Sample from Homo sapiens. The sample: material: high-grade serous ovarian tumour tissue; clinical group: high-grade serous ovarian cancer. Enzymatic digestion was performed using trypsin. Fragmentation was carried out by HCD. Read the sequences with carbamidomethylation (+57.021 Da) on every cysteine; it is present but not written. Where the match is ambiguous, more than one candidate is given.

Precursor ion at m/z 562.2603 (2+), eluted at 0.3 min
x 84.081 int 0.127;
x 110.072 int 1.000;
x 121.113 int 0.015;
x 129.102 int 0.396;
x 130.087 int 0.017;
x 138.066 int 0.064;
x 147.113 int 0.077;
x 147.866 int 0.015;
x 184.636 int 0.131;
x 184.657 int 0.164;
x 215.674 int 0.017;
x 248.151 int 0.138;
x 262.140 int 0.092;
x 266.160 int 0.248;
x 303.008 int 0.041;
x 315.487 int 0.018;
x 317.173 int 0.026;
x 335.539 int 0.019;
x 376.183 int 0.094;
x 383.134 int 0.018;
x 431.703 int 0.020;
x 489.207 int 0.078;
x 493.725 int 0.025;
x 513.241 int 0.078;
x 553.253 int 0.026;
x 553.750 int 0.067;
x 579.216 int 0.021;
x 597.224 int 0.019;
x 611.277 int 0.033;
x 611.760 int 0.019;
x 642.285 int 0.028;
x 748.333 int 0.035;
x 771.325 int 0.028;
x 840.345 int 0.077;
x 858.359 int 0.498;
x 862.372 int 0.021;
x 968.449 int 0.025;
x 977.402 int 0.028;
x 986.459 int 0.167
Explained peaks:
- 84.081: K-NH3 immonium
- 110.072: H immonium
- 129.102: y1-H2O
- 130.087: y1-NH3
- 147.113: y1
- 248.151: b2-H2O
- 262.140: y2
- 266.160: b2
- 376.183: y3
- 489.207: b8(2+)
- 493.725: y8(2+)
- 513.241: y4
- 553.253: p-H2O(2+)
- 553.750: p-NH3(2+)
- 611.277: b5
- 642.285: y5
- 748.333: b6
- 771.325: y6
- 840.345: y7-H2O
- 858.359: y7
- 862.372: b7
- 968.449: y8-H2O
- 977.402: b8
- 986.459: y8
Rank 1: HKSEEHNDK [high, 99%]
Modified residues: none
Chemical formula: C45H70N16O18
Mass error: +0.6 ppm
Intensity explained: 85%
Bonds covered: 8 of 8
Order not fixed by the main ion series: none